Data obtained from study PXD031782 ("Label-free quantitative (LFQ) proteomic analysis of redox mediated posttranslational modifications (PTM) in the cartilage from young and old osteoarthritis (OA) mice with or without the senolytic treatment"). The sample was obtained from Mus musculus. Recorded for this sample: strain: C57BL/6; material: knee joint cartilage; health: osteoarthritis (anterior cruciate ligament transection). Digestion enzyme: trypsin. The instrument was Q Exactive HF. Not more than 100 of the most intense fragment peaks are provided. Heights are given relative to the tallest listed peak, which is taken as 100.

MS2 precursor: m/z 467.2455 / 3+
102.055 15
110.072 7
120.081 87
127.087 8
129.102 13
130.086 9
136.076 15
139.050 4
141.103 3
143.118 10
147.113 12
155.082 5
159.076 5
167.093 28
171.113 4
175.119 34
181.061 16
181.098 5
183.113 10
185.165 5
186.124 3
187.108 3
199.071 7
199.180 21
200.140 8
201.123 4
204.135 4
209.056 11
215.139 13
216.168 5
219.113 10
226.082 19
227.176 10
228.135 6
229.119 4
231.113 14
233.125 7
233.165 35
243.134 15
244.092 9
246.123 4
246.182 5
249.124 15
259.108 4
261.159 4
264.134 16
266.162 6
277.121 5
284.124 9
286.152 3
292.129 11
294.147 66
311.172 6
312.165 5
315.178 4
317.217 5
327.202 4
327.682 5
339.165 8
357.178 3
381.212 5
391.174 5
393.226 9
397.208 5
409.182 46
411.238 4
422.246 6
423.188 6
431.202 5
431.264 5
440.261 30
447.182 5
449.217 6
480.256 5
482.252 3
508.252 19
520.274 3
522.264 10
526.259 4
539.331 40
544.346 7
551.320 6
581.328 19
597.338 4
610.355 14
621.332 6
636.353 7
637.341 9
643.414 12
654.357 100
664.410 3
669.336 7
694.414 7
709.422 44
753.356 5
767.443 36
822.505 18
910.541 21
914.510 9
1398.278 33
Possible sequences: {"ENLEFIDVH[Carbamidomethyl]VK": "90%"}
PTMs: carbamidomethylation on H9
Calculated mass: 1398.7143 Da
Explained intensity: 39%
Cleavages seen: 9 of 10
Organism: Mus musculus
Peaks accounted for:
| m/z | ion |
|---|---|
| 654.357 | y5 |
| 120.081 | imm(F) |
| 409.182 | internal DVH[Carbamidomethyl] |
| 539.331 | y4 |
| 767.443 | y6 |
| 440.261 | y3 |
| 226.082 | b2-H2O |
| 508.252 | internal DVH[Carbamidomethyl]V |
| 102.055 | a1 |
| 129.102 | y1-H2O |
| 147.113 | y1 |
| 522.264 | internal IDVH[Carbamidomethyl] |
| 914.510 | y7 |
| 130.086 | y1-NH3 |
| 244.092 | b2 |
| 393.226 | internal VH[Carbamidomethyl]V |
| 339.165 | b3-H2O |
| 110.072 | imm(H) |
| 636.353 | y5-H2O |
| 246.182 | y2 |
| 327.682 | y5 2+ |
| 357.178 | b3 |